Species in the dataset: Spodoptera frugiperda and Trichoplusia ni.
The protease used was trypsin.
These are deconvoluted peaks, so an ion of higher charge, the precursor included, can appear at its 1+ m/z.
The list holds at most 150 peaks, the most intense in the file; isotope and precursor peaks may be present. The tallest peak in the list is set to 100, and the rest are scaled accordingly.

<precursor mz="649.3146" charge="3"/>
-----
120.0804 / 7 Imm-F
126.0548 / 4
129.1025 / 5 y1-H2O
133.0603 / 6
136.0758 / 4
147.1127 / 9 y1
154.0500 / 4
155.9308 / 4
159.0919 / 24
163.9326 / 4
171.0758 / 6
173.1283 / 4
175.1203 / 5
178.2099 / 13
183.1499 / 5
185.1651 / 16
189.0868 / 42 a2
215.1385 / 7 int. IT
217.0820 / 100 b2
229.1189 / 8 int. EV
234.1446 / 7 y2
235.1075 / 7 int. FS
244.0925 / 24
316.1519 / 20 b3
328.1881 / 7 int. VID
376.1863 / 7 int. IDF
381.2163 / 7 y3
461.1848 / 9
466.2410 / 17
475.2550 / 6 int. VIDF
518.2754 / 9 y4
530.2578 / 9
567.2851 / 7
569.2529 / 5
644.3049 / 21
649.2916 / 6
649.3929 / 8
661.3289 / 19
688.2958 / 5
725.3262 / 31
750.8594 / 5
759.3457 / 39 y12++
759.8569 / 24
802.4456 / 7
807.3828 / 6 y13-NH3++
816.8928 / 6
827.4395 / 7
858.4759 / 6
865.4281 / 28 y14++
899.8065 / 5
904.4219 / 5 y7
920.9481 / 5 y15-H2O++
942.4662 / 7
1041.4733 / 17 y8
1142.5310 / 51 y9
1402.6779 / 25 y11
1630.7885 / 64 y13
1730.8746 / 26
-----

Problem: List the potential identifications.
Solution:
1. SEVIDFITHEQEHFSK	very high